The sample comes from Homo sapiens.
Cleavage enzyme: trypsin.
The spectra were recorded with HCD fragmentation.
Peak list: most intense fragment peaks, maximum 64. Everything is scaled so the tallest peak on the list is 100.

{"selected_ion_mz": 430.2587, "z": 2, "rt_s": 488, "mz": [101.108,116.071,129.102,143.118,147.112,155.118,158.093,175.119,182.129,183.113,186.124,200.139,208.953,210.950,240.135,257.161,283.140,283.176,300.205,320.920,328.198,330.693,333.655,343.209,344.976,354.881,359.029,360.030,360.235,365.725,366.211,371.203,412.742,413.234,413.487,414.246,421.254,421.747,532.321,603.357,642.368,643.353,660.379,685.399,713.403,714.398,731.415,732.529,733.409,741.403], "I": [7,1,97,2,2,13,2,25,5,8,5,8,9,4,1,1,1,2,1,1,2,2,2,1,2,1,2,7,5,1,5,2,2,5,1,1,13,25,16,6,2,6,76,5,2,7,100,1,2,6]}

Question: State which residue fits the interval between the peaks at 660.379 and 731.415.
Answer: Peak-to-peak difference 71.036; matches alanine (A), residue mass 71.037.

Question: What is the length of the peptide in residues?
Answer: Its length is 9 residues.

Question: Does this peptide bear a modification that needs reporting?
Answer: No, there is none to report.

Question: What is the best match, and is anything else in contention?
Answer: KAGATAGKR, probability 99%

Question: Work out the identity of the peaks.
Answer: y8 = 731.415 | y7 = 660.379 | precursor-NH3++ = 421.747 | y1 = 175.119 | y5 = 532.321 | precursor-H2O++ = 421.254 | b2 = 200.139 | b2-NH3 = 183.113 | a1 = 101.108 | y6 = 603.357 | y7-NH3 = 643.353 | b2-H2O = 182.129 | y8++ = 366.211 | b8 = 685.399 | GK internal = 186.124 | y3 = 360.235 | y7-H2O = 642.368 | y8-H2O = 713.403 | y7++ = 330.693 | y1-NH3 = 158.093 | b4 = 328.198 | b3 = 257.161 | b3-NH3 = 240.135 | y4-NH3 = 414.246 | a4 = 300.205

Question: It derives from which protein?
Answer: Histone H1.3 (H1-3, P16402), residues 26 to 34.

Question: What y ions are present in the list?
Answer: y1, y3, y5, y6, y7 and y8.